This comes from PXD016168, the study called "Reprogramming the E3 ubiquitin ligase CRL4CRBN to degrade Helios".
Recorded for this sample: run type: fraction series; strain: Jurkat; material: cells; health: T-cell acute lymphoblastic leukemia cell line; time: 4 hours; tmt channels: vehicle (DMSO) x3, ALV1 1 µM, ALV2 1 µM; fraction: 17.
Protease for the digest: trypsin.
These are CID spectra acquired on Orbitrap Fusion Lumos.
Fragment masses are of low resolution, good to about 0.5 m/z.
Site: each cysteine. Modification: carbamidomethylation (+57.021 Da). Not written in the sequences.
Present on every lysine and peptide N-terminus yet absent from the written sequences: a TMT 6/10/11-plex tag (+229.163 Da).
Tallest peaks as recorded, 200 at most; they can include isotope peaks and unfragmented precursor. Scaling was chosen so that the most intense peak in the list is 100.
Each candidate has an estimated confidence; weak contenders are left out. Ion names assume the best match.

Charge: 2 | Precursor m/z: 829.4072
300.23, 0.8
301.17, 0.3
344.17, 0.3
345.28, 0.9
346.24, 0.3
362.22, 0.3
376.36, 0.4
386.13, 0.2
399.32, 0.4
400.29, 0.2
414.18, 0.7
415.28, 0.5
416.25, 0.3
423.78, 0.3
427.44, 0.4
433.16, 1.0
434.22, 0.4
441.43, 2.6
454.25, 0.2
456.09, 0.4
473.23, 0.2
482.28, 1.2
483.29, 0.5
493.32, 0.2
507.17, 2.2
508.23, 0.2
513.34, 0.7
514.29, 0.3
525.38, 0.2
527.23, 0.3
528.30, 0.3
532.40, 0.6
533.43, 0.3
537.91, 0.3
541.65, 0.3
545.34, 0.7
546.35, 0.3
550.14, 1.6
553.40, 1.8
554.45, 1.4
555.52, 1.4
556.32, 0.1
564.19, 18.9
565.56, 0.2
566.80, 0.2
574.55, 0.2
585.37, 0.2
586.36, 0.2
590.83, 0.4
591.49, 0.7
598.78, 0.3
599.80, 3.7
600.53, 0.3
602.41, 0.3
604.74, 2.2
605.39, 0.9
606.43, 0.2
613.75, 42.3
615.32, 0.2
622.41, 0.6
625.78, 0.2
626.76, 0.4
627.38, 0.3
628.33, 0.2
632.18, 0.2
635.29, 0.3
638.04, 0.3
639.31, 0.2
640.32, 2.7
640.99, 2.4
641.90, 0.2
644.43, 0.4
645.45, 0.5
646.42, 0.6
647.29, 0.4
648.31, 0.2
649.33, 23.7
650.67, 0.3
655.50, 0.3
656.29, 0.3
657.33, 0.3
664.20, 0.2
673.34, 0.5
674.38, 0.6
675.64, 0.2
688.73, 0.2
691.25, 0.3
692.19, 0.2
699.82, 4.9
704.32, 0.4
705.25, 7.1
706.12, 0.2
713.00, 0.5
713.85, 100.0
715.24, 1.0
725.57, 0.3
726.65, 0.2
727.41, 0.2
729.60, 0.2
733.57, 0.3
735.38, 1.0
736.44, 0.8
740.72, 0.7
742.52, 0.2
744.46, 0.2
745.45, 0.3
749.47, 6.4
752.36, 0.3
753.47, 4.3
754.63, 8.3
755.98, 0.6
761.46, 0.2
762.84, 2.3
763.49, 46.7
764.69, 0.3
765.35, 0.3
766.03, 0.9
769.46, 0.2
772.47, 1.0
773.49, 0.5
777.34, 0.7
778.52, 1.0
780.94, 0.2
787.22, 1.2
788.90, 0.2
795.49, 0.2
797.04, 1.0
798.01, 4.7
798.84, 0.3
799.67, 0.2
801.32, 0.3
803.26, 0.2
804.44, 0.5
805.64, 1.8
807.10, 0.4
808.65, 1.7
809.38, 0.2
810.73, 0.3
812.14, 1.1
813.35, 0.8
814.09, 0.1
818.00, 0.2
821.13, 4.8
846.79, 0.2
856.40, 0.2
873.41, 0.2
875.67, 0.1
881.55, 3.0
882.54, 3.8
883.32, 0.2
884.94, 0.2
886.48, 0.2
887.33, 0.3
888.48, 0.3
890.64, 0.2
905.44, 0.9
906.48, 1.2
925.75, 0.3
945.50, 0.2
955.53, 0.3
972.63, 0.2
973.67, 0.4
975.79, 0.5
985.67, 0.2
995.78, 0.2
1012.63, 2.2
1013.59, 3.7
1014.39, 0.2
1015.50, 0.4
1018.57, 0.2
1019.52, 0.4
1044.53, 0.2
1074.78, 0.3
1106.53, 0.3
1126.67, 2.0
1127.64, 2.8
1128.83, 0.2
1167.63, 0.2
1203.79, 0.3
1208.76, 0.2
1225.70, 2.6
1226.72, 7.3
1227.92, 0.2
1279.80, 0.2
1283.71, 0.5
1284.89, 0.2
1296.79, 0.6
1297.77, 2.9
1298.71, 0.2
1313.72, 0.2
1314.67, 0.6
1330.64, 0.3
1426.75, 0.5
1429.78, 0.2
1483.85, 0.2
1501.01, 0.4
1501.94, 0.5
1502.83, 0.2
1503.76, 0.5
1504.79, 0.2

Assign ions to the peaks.
441.43 b6++, 564.19 b8++, 613.75 b9++, 640.32 b4, 649.33 b10++, 713.85 b11++, 753.47 b5, 881.55 b6, 1012.63 b7, 1225.70 b9

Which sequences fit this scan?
{"DHASIQMNVAEVD": 0.99}